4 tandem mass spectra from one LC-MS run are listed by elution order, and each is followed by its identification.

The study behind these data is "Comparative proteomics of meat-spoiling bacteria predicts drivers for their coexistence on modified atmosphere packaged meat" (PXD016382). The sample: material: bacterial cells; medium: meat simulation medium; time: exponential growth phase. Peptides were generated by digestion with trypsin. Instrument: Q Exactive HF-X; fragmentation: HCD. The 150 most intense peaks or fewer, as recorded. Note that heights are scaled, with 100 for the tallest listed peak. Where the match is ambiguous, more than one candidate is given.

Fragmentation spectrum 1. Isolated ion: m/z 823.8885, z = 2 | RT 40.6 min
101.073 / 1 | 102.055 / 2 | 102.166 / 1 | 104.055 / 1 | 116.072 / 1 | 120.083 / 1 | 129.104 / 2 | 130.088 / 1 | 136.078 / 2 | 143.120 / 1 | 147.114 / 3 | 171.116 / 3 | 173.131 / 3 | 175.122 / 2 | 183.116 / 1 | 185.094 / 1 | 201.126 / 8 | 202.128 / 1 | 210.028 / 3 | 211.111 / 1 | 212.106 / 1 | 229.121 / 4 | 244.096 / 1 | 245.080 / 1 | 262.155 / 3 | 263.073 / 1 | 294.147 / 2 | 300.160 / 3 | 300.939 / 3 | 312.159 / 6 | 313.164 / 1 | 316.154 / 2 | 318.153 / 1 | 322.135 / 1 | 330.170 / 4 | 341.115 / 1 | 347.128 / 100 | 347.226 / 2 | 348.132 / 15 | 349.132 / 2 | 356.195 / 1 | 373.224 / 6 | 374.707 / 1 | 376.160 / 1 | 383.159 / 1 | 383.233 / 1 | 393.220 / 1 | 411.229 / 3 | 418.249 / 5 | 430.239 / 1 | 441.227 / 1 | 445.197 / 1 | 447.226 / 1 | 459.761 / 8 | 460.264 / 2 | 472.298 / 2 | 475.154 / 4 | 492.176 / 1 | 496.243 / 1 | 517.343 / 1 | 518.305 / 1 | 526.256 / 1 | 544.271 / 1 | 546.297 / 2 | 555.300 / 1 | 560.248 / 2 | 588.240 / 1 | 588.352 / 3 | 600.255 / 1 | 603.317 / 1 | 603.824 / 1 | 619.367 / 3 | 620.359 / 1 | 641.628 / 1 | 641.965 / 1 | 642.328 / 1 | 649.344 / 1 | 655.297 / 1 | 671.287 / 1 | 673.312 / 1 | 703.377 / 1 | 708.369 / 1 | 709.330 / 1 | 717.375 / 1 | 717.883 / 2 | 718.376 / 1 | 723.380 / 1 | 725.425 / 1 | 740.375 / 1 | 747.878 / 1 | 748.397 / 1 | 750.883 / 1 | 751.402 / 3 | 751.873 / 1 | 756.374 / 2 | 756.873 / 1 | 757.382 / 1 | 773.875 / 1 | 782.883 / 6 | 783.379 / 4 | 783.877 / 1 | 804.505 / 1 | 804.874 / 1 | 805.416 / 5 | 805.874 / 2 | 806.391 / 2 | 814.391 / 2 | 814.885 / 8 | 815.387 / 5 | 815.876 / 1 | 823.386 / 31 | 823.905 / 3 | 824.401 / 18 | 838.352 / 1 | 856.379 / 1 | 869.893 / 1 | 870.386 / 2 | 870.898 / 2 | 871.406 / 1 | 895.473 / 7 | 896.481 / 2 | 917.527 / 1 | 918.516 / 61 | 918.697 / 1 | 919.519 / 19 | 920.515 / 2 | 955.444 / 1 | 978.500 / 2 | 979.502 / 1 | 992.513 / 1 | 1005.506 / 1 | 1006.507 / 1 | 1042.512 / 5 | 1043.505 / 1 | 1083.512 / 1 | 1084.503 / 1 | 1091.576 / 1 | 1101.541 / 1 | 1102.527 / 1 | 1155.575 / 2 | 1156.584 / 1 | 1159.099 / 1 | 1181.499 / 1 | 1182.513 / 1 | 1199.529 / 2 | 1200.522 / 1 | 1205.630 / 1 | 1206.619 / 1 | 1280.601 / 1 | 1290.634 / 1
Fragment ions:
y1 +R: 175.122
y2 +S: 262.155
y4 +GV: 418.249
y6 +GI: 588.352
y7 +Y: 751.402
y9 +GS: 895.473
y10 +M[Oxidation]: 1042.512
y11 +I: 1155.575
y13++ +DM[Oxidation]: 709.330
b4: 492.176
b2-H2O: 212.106
b4-NH3: 475.154
b5-NH3: 588.240
a1: 101.073
prec-H2O++: 814.885
immonium M: 104.055
immonium Y: 136.078
prec-H2O++ isotope: 815.387
y9 isotope: 896.481
y11 isotope: 1156.584
Shortlist:
1. QTDM[Oxidation]IM[Oxidation]GSYGIGVSR (confidence 90%)
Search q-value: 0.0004

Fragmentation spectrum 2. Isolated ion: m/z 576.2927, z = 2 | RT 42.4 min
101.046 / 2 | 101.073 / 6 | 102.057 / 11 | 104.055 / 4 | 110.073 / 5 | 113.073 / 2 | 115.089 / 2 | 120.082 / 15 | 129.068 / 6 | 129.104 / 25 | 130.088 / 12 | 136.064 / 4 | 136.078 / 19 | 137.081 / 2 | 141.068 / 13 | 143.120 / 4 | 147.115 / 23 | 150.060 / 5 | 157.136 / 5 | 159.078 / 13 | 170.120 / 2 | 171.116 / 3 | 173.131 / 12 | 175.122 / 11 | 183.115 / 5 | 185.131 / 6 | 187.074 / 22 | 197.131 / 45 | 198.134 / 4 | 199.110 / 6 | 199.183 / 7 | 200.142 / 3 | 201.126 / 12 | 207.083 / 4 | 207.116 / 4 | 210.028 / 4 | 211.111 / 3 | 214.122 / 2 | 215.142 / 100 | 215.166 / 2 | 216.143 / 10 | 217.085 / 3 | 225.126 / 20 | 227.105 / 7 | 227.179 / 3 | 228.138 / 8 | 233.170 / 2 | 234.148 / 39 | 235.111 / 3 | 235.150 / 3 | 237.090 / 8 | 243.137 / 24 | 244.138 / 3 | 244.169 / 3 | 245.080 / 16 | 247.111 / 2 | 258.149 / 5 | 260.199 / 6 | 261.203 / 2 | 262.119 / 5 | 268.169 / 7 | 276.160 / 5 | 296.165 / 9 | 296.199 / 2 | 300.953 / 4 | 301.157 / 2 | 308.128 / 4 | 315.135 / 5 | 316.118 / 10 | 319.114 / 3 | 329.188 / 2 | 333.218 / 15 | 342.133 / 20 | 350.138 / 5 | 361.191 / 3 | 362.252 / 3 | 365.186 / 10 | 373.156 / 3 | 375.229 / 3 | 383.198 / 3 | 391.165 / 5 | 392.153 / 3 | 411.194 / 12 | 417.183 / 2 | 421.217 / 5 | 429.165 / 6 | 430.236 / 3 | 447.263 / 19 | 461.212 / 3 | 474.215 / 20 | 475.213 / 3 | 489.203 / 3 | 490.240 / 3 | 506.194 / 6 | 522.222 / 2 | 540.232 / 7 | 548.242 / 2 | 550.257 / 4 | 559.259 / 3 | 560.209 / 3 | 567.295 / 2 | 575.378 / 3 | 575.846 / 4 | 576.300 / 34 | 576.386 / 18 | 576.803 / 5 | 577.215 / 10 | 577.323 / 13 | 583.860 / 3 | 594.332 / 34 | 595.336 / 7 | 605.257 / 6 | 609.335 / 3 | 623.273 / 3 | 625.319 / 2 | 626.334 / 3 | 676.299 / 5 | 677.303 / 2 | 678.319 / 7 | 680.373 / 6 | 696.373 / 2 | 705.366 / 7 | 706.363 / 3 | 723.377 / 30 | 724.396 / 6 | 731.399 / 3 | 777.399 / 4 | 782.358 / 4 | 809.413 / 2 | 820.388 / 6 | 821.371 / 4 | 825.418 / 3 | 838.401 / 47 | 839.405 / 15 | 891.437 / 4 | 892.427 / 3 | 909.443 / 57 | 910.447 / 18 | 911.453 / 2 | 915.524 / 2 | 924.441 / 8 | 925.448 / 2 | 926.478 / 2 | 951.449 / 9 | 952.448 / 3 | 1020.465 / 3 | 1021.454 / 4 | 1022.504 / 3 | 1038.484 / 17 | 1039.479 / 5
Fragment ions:
y1 +K: 147.115
y2 +L: 260.199
y3 +D: 375.229
y5 +SF: 609.335
y6 +A: 680.373
y7 +E: 809.413
y8 +D: 924.441
y9 +N: 1038.484
b2 +IN: 228.138
y1-H2O: 129.104
y1-NH3: 130.088
y5-H2O++: 296.165
y9-H2O: 1020.465
y9-NH3: 1021.454
b2-NH3: 211.111
a2: 200.142
immonium E: 102.057
immonium F: 120.082
y2 isotope: 261.203
y8 isotope: 925.448
y9 isotope: 1039.479
Shortlist:
1. INDEASFDLK (confidence 90%)
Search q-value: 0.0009

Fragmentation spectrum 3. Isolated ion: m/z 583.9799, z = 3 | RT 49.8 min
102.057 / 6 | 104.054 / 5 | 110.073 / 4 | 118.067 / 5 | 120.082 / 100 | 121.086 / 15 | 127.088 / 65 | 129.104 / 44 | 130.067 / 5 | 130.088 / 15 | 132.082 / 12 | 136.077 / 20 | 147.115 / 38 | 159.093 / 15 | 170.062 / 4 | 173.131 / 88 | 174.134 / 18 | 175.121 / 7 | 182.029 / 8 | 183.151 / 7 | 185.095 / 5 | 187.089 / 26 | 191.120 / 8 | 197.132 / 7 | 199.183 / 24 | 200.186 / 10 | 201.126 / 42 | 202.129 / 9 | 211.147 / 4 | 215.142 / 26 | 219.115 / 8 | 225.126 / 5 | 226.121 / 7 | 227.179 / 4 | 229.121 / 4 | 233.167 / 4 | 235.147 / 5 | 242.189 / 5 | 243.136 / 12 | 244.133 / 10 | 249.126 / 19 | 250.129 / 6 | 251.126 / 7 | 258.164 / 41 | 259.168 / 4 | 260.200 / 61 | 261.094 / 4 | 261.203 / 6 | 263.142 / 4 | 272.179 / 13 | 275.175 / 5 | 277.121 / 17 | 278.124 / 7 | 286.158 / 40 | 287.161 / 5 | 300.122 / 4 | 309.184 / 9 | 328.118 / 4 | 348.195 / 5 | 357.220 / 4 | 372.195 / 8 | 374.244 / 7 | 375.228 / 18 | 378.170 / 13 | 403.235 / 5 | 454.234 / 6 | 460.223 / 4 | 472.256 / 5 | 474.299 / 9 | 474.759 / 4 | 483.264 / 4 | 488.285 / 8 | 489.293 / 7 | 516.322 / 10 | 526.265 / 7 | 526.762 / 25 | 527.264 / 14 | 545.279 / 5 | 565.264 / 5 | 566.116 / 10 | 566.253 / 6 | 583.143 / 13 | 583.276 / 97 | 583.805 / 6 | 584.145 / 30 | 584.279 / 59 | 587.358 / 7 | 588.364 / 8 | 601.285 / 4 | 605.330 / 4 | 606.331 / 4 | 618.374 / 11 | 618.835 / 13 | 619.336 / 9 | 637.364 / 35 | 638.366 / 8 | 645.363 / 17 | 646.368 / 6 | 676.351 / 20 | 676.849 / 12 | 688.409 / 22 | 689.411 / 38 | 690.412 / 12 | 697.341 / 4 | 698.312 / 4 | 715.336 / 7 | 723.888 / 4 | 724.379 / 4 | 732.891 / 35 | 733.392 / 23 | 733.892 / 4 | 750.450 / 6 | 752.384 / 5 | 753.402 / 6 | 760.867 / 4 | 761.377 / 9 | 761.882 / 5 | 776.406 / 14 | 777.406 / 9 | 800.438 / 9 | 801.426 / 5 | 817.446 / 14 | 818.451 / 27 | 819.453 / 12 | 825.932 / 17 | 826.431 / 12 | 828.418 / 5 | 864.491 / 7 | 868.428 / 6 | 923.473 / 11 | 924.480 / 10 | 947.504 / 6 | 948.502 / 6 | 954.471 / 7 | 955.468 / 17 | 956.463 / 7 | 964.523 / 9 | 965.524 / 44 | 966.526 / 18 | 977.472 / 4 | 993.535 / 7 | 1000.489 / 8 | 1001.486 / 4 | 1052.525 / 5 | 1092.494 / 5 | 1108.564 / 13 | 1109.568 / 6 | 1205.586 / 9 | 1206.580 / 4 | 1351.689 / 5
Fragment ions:
y1 +K: 147.115
y2 +I: 260.200
y3 +D: 375.228
y4 +V: 474.299
y5 +Y: 637.364
y6 +I: 750.450
y7 +N: 864.491
y8 +E: 993.535
y9 +D: 1108.564
y10++ +K: 618.835
y11 +D: 1351.689
y11++: 676.351
y12++ +I: 732.891
y13++ +W: 825.932
b2 +VW: 286.158
b8: 1000.489
y1-H2O: 129.104
y1-NH3: 130.088
y2-H2O: 242.189
y3-H2O: 357.220
y12-H2O++: 723.888
y12-NH3++: 724.379
b7-H2O: 868.428
a2: 258.164
internal YVD: 378.170
immonium E: 102.057
immonium Y: 136.077
immonium W: 159.093
a2 isotope: 259.168
y2 isotope: 261.203
b2 isotope: 287.161
y10++ isotope: 619.336
y5 isotope: 638.366
y11++ isotope: 676.849
y12++ isotope: 733.392
y12++ 2nd isotope: 733.892
y13++ isotope: 826.431
b8 isotope: 1001.486
y9 isotope: 1109.568
Shortlist:
1. VWIDKDENIYVDIK (confidence 99%)
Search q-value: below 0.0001
Likely also present: ELFMELQQK (2+, m/z 583.31): b2 243.136, y2 275.175, y3 403.235, y4 516.322, y5 645.363, y6 776.406, y7 923.473

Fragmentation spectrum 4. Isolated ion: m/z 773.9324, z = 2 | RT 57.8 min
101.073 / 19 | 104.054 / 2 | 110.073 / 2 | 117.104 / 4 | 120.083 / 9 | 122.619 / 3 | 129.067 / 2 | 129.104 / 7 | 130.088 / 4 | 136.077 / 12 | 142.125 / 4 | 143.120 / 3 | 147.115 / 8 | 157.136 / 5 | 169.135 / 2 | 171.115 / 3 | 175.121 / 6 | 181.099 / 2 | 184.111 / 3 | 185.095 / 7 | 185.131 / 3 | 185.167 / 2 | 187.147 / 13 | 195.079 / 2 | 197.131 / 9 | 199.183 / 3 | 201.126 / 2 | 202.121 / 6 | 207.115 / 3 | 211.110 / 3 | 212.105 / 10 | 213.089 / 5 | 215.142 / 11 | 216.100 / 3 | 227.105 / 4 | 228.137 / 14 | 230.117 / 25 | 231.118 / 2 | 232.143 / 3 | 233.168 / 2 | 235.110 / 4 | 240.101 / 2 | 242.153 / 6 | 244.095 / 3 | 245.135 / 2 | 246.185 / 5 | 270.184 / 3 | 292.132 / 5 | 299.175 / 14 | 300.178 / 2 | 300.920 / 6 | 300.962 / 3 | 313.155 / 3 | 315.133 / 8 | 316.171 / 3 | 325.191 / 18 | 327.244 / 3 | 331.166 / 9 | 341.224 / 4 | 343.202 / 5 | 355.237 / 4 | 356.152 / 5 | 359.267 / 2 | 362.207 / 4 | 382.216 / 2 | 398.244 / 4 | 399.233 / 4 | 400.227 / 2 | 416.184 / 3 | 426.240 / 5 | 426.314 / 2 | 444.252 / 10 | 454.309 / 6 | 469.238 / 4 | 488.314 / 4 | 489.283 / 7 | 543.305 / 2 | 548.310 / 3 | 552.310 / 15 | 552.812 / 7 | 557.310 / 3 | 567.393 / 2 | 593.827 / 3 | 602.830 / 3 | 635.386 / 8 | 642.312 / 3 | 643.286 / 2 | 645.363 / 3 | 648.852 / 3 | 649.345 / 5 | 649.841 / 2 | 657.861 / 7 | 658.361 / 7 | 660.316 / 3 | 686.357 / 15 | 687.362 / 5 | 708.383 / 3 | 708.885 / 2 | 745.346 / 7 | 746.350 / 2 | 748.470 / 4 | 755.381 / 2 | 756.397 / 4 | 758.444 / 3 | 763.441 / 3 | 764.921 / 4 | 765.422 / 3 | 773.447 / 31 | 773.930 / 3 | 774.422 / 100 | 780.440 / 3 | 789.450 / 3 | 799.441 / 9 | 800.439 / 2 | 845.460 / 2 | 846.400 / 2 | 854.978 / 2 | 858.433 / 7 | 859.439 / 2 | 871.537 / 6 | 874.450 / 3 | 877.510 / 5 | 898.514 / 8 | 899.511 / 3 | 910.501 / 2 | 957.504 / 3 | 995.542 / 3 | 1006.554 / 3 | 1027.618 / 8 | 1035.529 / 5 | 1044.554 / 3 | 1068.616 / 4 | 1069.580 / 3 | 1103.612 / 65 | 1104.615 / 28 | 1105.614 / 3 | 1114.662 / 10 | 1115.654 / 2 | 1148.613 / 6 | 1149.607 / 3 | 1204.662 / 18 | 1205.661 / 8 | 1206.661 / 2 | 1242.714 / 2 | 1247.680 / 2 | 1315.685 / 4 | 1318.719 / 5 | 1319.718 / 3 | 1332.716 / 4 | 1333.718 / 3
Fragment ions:
y1 +K: 147.115
y2 +V: 246.185
y3 +I: 359.267
y4 +E: 488.314
y5 +F: 635.386
y6 +I: 748.470
y7 +E: 877.510
y8 +E: 1006.554
y9 +P: 1103.612
y9++: 552.310
y10 +T: 1204.662
y10++: 602.830
y11 +Q: 1332.716
b2 +IT: 215.142
b3 +Q: 343.202
b4 +T: 444.252
y1-H2O: 129.104
y1-NH3: 130.088
y9-H2O++: 543.305
y10-H2O++: 593.827
y11-NH3: 1315.685
y11-H2O++: 657.861
y12-H2O++: 708.383
b2-H2O: 197.131
b3-H2O: 325.191
b4-H2O: 426.240
a2: 187.147
prec-H2O++: 764.921
prec++: 773.930
internal TQT-H2O: 313.155
internal TQT: 331.166
internal PEE: 356.152
internal PEEI: 469.238
internal PEEIFE: 745.346
immonium Q: 101.073
immonium F: 120.083
y9++ isotope: 552.812
y11-H2O++ isotope: 658.361
y12-H2O++ isotope: 708.885
internal PEEIFE isotope: 746.350
prec-H2O++ isotope: 765.422
y9 isotope: 1104.615
y9 2nd isotope: 1105.614
y10 isotope: 1205.661
y10 2nd isotope: 1206.661
y11 isotope: 1333.718
Shortlist:
1. ITQTPEEIFEIVK (confidence 99%)
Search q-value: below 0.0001; Protein: Nitroreductase family protein (KII88_07520, A0AB35G0W0); Location: 20-32
Likely also present: VQAVLDMIQSVSQK (2+, m/z 773.43): b2 228.137, b3 299.175, y3 362.207, b4 398.244, y5 548.310, y9 1035.529, y10 1148.613, y11 1247.680, y12 1318.719